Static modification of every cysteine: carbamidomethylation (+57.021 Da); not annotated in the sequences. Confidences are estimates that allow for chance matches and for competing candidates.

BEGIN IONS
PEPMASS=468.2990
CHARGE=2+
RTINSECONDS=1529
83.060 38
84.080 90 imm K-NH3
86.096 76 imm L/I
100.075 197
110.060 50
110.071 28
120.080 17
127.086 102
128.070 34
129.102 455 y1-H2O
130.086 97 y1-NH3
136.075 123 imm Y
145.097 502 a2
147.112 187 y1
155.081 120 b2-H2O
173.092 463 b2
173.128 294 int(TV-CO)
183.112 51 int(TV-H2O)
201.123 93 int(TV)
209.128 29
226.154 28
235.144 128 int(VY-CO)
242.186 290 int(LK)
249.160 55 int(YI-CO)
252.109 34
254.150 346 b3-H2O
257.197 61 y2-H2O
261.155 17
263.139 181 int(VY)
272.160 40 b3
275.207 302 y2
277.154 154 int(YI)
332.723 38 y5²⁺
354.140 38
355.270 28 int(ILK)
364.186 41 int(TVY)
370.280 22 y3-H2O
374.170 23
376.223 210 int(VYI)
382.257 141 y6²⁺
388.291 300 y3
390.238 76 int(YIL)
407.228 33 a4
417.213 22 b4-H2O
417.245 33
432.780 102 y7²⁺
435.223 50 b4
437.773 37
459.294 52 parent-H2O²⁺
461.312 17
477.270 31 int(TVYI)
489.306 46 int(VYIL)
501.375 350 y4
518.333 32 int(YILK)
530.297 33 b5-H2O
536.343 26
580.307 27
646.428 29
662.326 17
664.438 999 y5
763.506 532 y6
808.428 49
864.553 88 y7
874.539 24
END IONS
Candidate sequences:
1. ATVYILKK - 0.99
Modified residues: none | Formula: C45H78N10O11 | Bonds covered: 7 of 7 | Taxon: Prevotella intermedia

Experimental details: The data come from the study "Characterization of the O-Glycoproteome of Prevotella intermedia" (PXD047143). The sample was obtained from Prevotella intermedia ATCC 25611 = DSM 20706. The sample: strain: ATCC 25611. Protein digestion was performed with trypsin. Note that the instrument was Orbitrap Fusion Lumos.